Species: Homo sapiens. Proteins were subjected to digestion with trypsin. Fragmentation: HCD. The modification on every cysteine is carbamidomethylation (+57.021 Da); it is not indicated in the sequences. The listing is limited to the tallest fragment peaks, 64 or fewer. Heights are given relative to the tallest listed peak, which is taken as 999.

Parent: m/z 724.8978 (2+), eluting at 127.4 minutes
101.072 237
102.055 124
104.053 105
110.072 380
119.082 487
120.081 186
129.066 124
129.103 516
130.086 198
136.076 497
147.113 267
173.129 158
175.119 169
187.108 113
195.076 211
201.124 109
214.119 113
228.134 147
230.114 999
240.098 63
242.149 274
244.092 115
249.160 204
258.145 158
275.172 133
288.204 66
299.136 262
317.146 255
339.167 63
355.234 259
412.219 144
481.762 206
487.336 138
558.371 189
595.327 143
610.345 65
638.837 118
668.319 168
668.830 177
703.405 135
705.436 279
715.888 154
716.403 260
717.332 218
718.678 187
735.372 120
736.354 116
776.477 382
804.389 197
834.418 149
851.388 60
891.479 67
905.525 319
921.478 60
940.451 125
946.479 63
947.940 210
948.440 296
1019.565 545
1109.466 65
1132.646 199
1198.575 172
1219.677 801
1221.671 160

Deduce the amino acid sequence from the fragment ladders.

Precursor m/z = 724.8978, charge = 2+, neutral mass = 1447.781 Da.

y series (read from the C-terminus; start 19.018, water plus a proton):
y1 147.113: +128.095 = K
y 487.336: +340.223 = a stretch of undetermined residues
y 558.371: +71.035 = A
y 705.436: +147.065 = F
y 776.477: +71.041 = A
y 905.525: +129.048 = E
y 1019.565: +114.040 = N
y 1132.646: +113.081 = L/I
y 1219.677: +87.031 = S
Mass difference, last y ion to MH+: 229.11 = maybe Q + T; order not shown

The b ladder begins at 1.007 (a proton) and is read from the N-terminus:
b2 230.114: +229.107 = maybe Q + T; order not shown
b3 317.146: +87.032 = S

Together the steps give [gap 229.107]SLNEAFA[gap 340.223]K, with each open stretch written as its mass. Leu and Ile weigh the same, so both are written L.

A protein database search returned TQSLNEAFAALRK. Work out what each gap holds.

229.107: TQ, 229.106 by calculation
340.223: ALR, 340.222 by calculation
Calculated mass 1447.778 Da; observed 1447.781 Da.

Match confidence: 0.99
Ions assigned:
m/z 230.114: b2
m/z 1219.677: y11
m/z 1019.565: y9
m/z 129.103: y1-H2O
m/z 776.477: y7
m/z 905.525: y8
m/z 705.436: y6
m/z 147.113: y1
m/z 299.136: b3-H2O
m/z 317.146: b3
m/z 101.072: imm Q
m/z 1132.646: y10
m/z 130.086: y1-NH3
m/z 558.371: y5
m/z 120.081: imm F
m/z 715.888: precursor-H2O(2+)
m/z 412.219: b4-H2O
m/z 487.336: y4
m/z 102.055: imm E
m/z 610.345: y11(2+)